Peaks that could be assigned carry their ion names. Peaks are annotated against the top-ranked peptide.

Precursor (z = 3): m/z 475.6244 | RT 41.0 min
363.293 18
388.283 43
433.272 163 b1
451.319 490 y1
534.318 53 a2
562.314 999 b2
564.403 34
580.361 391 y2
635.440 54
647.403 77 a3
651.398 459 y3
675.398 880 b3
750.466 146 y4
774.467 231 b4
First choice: [TMTpro]-QEIVAEK[TMTpro] 99%
Mods: a TMTpro tag on the N-terminus and a TMTpro tag on K7
Monoisotopic mass: 1423.8532 Da
Intensity explained: 96%
Cleavages seen: 6 of 6
Source protein: Coronin-1C (CORO1C, Q9ULV4)
Protein's organism: Homo sapiens

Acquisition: Sampled organism(s): Homo sapiens. Sample details: run type: fraction series; extract: whole proteome (no phospho-enrichment); tmt channels: vehicle (DMSO) or ALK inhibitor (AL1), monoculture or coculture with fibroblasts, 4 replicates each; fraction: 11. The proteins had been digested by trypsin. Acquisition was done on Q Exactive.